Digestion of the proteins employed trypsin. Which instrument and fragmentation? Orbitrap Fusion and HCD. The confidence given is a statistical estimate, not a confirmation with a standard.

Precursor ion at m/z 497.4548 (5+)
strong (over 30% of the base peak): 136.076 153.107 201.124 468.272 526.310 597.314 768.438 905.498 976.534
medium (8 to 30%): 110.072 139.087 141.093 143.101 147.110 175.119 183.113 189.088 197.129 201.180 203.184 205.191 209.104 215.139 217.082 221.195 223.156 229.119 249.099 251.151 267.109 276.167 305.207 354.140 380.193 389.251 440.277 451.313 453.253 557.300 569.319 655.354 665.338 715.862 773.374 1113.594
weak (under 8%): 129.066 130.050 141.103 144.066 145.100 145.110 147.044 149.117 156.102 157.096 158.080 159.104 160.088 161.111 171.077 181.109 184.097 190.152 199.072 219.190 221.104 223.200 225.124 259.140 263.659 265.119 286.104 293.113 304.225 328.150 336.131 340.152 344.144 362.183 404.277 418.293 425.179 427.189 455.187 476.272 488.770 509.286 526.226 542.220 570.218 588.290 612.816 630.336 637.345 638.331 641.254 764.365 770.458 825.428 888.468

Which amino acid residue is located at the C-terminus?
Arginine (R).

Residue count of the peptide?
18 amino acid residues.

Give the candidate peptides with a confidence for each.
[iTRAQ8plex]-YEIDLDTSEHAHLEHITR
Probability: 99%

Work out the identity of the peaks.
imm(H) = 110.072 | imm(Y) = 136.076 | TS-H2O internal = 171.077 | y1 = 175.119 | HA-CO internal = 181.109 | TS internal = 189.088 | IT-H2O internal = 197.129 | DT-H2O internal = 199.072 | ID-CO internal = 201.124 | HA internal = 209.104 | IT internal = 215.139 | DT internal = 217.082 | HL-CO internal = 223.156 | ID internal = 229.119 | EH-H2O internal = 249.099 | HL internal = 251.151 | y2-NH3 = 259.140 | y4++ = 263.659 | EH internal = 267.109 | y2 = 276.167 | SEH-H2O internal = 336.131 | DLD internal = 344.144 | SEH internal = 354.140 | HLE-H2O internal = 362.183 | HLE internal = 380.193 | y3 = 389.251 | SEHA internal = 425.179 | y7++ = 453.253 | TSEH internal = 455.187 | y8++ = 488.770 | y4-NH3 = 509.286 | y4 = 526.310 | y9++ = 557.300 | a2 = 569.319 | b2 = 597.314 | y10-H2O++ = 612.816 | y5-H2O = 637.345 | y5-NH3 = 638.331 | y5 = 655.354 | y11++ = 665.338 | y12++ = 715.862 | y13-H2O++ = 764.365 | y6 = 768.438 | y13++ = 773.374 | b4 = 825.428 | y7-NH3 = 888.468 | y7 = 905.498 | y8 = 976.534 | y9 = 1113.594

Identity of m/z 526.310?
Peak m/z 526.310 -> y4: the last 4 residues (HITR), charge 1+.

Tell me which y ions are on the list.
y1, y2, y3, y4, y5, y6, y7, y8, y9, y11, y12 and y13.